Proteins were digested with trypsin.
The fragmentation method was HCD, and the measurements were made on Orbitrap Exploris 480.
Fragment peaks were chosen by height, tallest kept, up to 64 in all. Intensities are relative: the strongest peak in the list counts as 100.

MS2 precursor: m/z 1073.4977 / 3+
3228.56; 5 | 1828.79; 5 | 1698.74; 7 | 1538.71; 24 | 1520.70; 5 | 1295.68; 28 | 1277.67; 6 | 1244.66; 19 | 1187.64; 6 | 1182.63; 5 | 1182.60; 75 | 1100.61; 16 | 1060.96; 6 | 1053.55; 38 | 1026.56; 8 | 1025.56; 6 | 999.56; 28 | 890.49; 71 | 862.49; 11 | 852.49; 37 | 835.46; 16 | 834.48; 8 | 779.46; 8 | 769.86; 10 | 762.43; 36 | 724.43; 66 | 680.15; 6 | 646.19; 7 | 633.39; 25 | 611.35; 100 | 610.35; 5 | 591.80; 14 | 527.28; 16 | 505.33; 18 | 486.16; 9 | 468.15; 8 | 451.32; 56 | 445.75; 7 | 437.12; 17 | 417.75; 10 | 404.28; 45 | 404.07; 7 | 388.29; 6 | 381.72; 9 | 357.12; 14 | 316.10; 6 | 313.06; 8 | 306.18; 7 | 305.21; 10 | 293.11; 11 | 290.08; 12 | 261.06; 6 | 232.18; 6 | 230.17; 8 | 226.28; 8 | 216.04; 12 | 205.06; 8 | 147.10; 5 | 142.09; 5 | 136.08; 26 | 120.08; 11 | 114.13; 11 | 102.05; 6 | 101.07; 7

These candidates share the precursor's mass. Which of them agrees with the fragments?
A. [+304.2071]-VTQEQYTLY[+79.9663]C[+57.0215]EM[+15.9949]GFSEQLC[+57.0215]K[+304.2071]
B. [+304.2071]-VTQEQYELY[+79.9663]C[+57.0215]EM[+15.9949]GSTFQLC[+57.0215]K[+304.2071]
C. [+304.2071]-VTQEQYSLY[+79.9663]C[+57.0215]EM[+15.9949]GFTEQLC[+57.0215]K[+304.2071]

B fits best.

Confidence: 0.99
Annotated peaks:
m/z 101.07: Q immonium
m/z 102.05: E immonium
m/z 120.08: F immonium
m/z 136.08: Y immonium
m/z 205.06: int. M[+15.9949]G
m/z 216.04: Y(ph) immonium
m/z 290.08: int. C[+57.0215]E
m/z 293.11: int. YE
m/z 305.21: intact tag
m/z 306.18: y2²⁺
m/z 357.12: int. LY[+79.9663]
m/z 404.07: int. Y[+79.9663]C[+57.0215]
m/z 404.28: b1
m/z 437.12: int. C[+57.0215]EM[+15.9949]
m/z 451.32: y1
m/z 468.15: int. ELY[+79.9663]-H2O
m/z 486.16: int. ELY[+79.9663]
m/z 505.33: b2
m/z 611.35: y2
m/z 633.39: b3
m/z 646.19: int. ELY[+79.9663]C[+57.0215]
m/z 680.15: int. Y[+79.9663]C[+57.0215]EM[+15.9949]
m/z 724.43: y3
m/z 762.43: b4
m/z 834.48: y4-H2O
m/z 835.46: y4-NH3
m/z 852.49: y4
m/z 862.49: a5
m/z 890.49: b5
m/z 999.56: y5
m/z 1025.56: a6
m/z 1053.55: b6
m/z 1100.61: y6
m/z 1182.60: b7
m/z 1187.64: y7
m/z 1244.66: y8
m/z 1277.67: b8-H2O
m/z 1295.68: b8
m/z 1520.70: b9-H2O
m/z 1538.71: b9
m/z 1698.74: b10